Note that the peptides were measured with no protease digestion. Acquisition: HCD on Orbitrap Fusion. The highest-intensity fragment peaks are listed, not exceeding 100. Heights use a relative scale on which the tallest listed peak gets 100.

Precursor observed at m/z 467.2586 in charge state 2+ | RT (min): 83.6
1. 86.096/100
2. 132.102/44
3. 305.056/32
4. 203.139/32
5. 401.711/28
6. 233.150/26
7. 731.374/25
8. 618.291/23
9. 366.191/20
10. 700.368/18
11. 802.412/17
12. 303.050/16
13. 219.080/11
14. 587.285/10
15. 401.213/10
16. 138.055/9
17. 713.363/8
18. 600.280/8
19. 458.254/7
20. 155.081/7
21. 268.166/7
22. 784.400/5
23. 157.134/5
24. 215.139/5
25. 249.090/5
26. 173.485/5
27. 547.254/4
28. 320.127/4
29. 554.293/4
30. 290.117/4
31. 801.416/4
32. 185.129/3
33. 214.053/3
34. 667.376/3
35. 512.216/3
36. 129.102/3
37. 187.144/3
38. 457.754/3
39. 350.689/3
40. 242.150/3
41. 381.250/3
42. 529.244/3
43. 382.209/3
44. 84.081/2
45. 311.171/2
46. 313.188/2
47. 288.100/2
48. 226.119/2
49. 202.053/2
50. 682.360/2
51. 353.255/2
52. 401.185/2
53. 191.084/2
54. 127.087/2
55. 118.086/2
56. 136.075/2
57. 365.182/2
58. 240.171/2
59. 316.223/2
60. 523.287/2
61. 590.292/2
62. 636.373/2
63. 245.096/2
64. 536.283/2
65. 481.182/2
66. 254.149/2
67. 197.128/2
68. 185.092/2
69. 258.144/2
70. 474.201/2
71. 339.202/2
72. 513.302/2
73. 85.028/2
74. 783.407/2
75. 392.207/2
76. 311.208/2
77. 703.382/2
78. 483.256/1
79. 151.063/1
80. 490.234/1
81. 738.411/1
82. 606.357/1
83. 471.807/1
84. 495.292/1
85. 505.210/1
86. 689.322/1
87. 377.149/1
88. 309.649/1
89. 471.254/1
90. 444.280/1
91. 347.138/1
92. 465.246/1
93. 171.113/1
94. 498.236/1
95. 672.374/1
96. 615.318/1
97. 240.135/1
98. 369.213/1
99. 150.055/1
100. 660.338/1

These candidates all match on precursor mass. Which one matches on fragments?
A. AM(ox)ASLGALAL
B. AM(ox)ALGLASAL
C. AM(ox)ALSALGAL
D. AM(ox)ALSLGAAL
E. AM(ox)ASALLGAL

Result: A, AM(ox)ASLGALAL.

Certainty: firm
Fragment matches: 86.096 [imm. L/I]; 132.102 [y1+]; 155.081 [b2-CH4SO+]; 171.113 [int(LG)]; 185.129 [y2-H2O+]; 191.084 [a2+]; 203.139 [y2+]; 219.080 [b2+]; 226.119 [b3-CH4SO+]; 240.135 [int(SLG-H2O)]; 242.150 [int(LGA)]; 258.144 [int(SLG)]; 290.117 [b3+]; 313.188 [int(GALA)]; 316.223 [y3+]; 377.149 [b4+]; 444.280 [y5+]; 458.254 [precursor-H2O++]; 483.256 [b6-CH4SO+]; 490.234 [b5+]; 529.244 [b6-H2O+]; 547.254 [b6+]; 554.293 [b7-CH4SO+]; 590.292 [a7+]; 600.280 [b7-H2O+]; 618.291 [b7+]; 667.376 [b8-CH4SO+]; 703.382 [a8+]; 713.363 [b8-H2O+]; 731.374 [b8+]; 738.411 [b9-CH4SO+]; 784.400 [b9-H2O+]; 802.412 [b9+]